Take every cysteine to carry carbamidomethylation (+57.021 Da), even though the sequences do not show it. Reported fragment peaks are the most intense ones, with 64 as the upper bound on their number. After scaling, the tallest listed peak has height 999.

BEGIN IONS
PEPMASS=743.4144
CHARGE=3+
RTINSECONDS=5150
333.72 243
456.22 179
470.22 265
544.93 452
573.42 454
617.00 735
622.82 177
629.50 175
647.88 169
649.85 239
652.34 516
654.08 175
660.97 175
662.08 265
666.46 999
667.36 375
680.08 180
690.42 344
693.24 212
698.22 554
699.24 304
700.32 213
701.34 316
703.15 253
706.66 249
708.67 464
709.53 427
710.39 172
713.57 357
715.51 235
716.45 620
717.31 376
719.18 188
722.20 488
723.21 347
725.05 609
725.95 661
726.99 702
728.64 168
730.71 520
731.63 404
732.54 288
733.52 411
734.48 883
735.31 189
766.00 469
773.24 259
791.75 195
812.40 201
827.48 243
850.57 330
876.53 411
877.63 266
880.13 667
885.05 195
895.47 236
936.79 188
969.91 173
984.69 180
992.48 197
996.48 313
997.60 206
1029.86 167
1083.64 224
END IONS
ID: AVDAIDLNLASGPDPLPLPALR (99%)
PTMs: none
Elemental formula: C100H166N26O31
Theoretical neutral mass: 2227.2212 Da
Mass error: +0.1 ppm
Cleavages seen: 11 of 21
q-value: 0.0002
Order not fixed by the main ion series: A1-V2, D3-A4, D6-L7, G12-D14, P15-L16, P17-L18, P19-R22
Assigned peaks: 456.22 y4; 666.46 y6; 333.72 y6++; 876.53 y8; 573.42 y11++; 617.00 y12++; 652.34 y13++; 766.00 y15++; 880.13 y17++; 936.79 y18++; 1029.86 y20++; 470.22 b5; 698.22 b7; 812.40 b8; 996.48 b10; 1083.64 b11; 716.45 b15-H2O++; 667.36 y6 iso1; 699.24 b7 iso1; 877.63 y8 iso1; 997.60 b10 iso1

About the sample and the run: Protease for the digest: trypsin. Frag. method: CID. The fragment scans are low resolution (about ±0.5 m/z).